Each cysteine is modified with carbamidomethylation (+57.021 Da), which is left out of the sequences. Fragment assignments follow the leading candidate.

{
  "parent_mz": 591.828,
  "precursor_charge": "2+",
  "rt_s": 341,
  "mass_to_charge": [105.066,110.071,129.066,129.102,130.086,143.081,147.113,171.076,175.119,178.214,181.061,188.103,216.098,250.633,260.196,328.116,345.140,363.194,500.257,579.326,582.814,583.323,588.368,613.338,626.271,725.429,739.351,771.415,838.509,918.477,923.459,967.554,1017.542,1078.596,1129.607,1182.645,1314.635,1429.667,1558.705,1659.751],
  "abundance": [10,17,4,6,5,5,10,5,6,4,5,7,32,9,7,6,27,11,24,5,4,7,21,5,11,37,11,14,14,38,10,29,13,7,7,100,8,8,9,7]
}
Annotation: y1 +K 147.113; y2 +L 260.196; y5 +SLQ 588.368; y6 +H 725.429; y7 +I 838.509; y8 +E 967.554; b2 +SQ 216.098; b3 +E 345.140; b8 923.459; y1-18 129.102; y1-17 130.086; y9-17 1078.596; b3-17 328.116; a2 188.103; prec 1182.645; Imm-H 110.071
Plausible peptides: {"SQEIHSLQLK": 0.99}
Explained intensity: 59% | Bond coverage: 6 of 9 | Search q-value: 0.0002

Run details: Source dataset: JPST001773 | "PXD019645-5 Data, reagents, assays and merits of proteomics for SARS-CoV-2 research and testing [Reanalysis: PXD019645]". Protein digestion was performed with trypsin. The experiment used Orbitrap Fusion Lumos as its mass spectrometer.